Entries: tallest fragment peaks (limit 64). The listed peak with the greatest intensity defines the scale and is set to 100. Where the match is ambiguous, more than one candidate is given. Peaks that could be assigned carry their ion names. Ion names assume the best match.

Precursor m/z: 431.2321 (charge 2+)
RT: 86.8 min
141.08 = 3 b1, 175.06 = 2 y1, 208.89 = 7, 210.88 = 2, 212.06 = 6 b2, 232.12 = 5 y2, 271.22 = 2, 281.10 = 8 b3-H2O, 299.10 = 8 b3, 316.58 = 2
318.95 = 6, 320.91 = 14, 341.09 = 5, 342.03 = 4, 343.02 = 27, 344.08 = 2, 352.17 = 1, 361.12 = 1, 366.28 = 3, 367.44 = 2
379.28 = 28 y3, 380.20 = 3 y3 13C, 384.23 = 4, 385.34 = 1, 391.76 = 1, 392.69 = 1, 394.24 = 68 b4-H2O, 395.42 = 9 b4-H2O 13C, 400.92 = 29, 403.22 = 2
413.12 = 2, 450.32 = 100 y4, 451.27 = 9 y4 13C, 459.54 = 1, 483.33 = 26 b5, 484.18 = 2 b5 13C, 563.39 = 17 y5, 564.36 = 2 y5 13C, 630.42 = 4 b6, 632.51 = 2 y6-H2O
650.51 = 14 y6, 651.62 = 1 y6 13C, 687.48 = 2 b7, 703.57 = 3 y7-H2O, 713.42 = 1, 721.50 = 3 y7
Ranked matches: {"(+43.01)-PASIAFGR": "good, 85%", "another sequence or form": "speculative, 15%"}
Molecular formula: C38H60N12O11; Precursor mass error: -0.9 ppm; Share of listed intensity explained: 73%; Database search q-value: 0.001; Observed mass: 860.450 Da

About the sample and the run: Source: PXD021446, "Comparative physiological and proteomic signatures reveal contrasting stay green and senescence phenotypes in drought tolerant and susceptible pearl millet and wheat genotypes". The study covers Triticum aestivum and [Pennisetum] glaucum subsp. monodii. Conditions of this sample: extract: total protein, SDS-PAGE pre-fractionated, in-gel tryptic digest. Digestion of the proteins employed trypsin. Fragmentation was carried out by CID, with LTQ Orbitrap Elite as the instrument. The fragment scans are low resolution (about ±0.5 m/z).